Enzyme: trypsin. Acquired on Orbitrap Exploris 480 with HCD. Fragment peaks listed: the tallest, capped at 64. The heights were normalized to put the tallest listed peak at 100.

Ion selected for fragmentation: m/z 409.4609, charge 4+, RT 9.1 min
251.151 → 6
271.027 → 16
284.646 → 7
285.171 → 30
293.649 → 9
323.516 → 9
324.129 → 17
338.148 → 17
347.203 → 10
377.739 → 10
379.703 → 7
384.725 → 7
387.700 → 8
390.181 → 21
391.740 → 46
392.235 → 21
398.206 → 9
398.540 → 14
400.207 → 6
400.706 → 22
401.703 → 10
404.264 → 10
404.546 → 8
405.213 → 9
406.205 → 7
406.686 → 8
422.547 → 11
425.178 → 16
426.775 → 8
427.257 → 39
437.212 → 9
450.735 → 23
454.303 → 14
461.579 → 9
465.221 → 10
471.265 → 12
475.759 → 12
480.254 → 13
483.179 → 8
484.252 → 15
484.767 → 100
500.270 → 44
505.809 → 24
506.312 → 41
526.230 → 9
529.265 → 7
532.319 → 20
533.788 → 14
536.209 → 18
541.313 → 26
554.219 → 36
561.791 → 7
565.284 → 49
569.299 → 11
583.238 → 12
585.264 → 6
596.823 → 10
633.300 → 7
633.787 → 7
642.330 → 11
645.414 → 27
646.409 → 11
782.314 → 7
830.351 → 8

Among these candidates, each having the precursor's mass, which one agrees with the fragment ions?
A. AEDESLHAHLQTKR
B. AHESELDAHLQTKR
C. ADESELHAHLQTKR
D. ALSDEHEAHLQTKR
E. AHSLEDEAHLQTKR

B: AHESELDAHLQTKR. Number of matched b and y ions: 6 for A, 12 for B, 6 for C, 6 for D and 6 for E.

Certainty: almost certain, 99%
Marked peaks: 404.264: y3 +TKR; 532.319: y4 +Q; 645.414: y5 +L; 391.740: y6 2+ +H; 427.257: y7 2+ +A; 285.171: y7 3+; 484.767: y8 2+ +D; 323.516: y8 3+; 541.313: y9 2+ +L; 338.148: b3 +AHE; 425.178: b4 +S; 554.219: b5 +E; 475.759: y8-H2O 2+; 596.823: y10-H2O 2+; 536.209: b5-H2O; 526.230: a5; 405.213: precursor-NH3 4+